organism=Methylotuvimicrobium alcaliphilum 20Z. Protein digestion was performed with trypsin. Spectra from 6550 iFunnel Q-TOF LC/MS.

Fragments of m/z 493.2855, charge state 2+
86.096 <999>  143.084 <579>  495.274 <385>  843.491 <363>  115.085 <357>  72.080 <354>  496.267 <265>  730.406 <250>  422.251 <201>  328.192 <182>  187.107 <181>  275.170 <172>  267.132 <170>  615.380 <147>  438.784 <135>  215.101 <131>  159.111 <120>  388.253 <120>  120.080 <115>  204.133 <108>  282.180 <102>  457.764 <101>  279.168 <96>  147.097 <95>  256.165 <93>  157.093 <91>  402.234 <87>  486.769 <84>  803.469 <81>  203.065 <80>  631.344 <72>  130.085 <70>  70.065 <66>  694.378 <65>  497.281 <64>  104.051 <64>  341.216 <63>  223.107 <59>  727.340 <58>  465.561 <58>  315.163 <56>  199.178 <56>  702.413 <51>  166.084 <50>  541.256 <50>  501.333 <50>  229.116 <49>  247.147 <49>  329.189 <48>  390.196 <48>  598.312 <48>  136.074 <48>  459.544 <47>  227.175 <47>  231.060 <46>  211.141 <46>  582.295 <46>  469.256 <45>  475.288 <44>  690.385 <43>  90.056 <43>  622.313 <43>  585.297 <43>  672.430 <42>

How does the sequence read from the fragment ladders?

The precursor ion at m/z 493.2855 carries charge 2+, so its neutral mass is 984.556 Da.

Series: y; read from: C-terminus; start: water plus a proton (19.018):
y2 204.133: +185.115 = maybe G + K; order not shown
y3 275.170: +71.037 = A
y4 388.253: +113.083 = L/I
y5 501.333: +113.080 = L/I
y6 615.380: +114.047 = N
y7 730.406: +115.026 = D
y8 843.491: +113.085 = L/I
Gap from the last y ion to MH+: 142.07 = a mass that would fit A + A

The b series is read from the N-terminus and starts from a proton (1.007):
b2 143.084: +142.077 = a mass that would fit A + A
b3 256.165: +113.081 = L/I
b ion 598.312: +342.147 = a gap, left open

That gives (142.077 Da)LDNLLA(185.115 Da); these steps do not settle the rest. L is written for L/I.

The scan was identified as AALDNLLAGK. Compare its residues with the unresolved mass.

142.077 = AA (calculated 142.074)
185.115 = GK (calculated 185.116)
Calculated mass 984.560 Da; observed 984.556 Da.

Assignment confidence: 0.99
Peak annotations: immonium L/I at 86.096; b2 at 143.084; y8 at 843.491; a2 at 115.085; y7 at 730.406; y8^2+ at 422.251; y2-NH3 at 187.107; y3 at 275.170; y6 at 615.380; y4 at 388.253; y2 at 204.133; y9^2+ at 457.764; b3 at 256.165; y1-NH3 at 130.085; b7-NH3 at 694.378; internal NLL at 341.216; internal LL-CO at 199.178; y5 at 501.333; internal LD at 229.116; b6 at 598.312; internal LL at 227.175